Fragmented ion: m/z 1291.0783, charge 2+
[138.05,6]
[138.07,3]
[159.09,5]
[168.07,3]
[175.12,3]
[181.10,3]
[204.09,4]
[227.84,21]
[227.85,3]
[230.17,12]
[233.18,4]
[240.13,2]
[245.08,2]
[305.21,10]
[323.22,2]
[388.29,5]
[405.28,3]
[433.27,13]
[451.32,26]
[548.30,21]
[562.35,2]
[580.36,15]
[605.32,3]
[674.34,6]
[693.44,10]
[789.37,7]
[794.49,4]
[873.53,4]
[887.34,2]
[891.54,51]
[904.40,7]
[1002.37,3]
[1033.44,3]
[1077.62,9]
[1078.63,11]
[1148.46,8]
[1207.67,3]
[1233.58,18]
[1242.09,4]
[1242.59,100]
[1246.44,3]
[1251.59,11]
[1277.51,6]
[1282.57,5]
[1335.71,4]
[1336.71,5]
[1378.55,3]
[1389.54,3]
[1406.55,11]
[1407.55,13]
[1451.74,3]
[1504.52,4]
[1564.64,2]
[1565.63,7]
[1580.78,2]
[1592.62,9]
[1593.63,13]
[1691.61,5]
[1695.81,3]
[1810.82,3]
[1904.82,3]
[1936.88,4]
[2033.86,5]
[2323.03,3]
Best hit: (tmtpro)-QDGS(ph)DDEDEEWPTLEK(tmtpro)
P(correct): 99%
PTMs: a TMTpro tag on the N-terminus, phosphorylation on S4 and a TMTpro tag on K16; Mass error: +0.7 ppm; Explained intensity: 56%; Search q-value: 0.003; Source protein: Bystin (BYSL, Q13895); Location: 95-110; Protein's organism: Homo sapiens; Neutral mass: 2580.142 Da; Specificity: one end was not made by the enzyme
Explained peaks: 451.32 y1 | 580.36 y2 | 693.44 y3 | 794.49 y4 | 891.54 y5 | 1077.62 y6 | 1335.71 y8 | 2033.86 y14 | 433.27 b1 | 548.30 b2 | 605.32 b3 | 887.34 b5 | 1002.37 b6 | 1246.44 b8 | 1504.52 b10 | 562.35 y2-18 | 873.53 y5-18 | 674.34 b4-98 | 789.37 b5-98 | 904.40 b6-98 | 1033.44 b7-98 | 1148.46 b8-98 | 1277.51 b9-98 | 1406.55 b10-98 | 1592.62 b11-98 | 405.28 a1 | 1242.09 prec-98(2+) | 1282.57 prec-17(2+) | 245.08 int. DE | 159.09 imm W | 305.21 cleaved tag | 1078.63 y6 13C | 1336.71 y8 13C | 1407.55 b10-98 13C | 1593.63 b11-98 13C

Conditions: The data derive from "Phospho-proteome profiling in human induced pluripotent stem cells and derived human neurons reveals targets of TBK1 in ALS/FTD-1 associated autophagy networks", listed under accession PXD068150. The origin of the sample is Homo sapiens. Cell pellets lysed in guanidine HCl, reduced, alkylated, LysC/trypsin digested, TMTpro 18-plex labelled and pooled; TiO2 phosphopeptide enrichment with flow-through kept; high-pH reversed-phase fractionation; Orbitrap LC-MS/MS with HCD MS2. Sample conditions: method: TMTpro 18-plex, Orbitrap HCD MS2. Peptides were generated by digestion with trypsin. MS/MS fragmentation: HCD.